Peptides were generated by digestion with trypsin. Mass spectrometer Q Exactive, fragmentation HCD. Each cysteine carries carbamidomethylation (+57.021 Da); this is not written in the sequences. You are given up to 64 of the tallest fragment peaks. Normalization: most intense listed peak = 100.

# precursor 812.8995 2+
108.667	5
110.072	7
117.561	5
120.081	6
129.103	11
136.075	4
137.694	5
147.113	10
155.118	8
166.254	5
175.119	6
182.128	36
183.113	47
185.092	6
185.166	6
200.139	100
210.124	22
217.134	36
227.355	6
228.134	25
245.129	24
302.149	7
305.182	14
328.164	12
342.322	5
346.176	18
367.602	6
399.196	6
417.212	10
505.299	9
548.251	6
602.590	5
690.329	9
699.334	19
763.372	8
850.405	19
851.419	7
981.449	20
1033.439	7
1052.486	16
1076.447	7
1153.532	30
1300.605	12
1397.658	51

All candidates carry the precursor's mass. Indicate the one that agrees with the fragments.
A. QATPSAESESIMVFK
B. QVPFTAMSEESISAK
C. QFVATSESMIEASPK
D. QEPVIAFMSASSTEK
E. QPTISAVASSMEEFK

Choice B, QVPFTAMSEESISAK. Looking at matched b and y ions, we get 1 for A, 12 for B, 4 for C, 1 for D and 1 for E.

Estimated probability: 99%
Peak annotations:
147.113,y1+
305.182,y3+
505.299,y5+
763.372,y7+
850.405,y8+
981.449,y9+
1052.486,y10+
1153.532,y11+
1300.605,y12+
1397.658,y13+
699.334,y13++
228.134,b2+
129.103,y1-H2O+
690.329,y13-H2O++
210.124,b2-H2O+
200.139,a2+
217.134,int(PF-CO)
245.129,int(PF)
328.164,int(PFT-H2O)
346.176,int(PFT)
417.212,int(PFTA)
548.251,int(PFTAM)
120.081,immonium F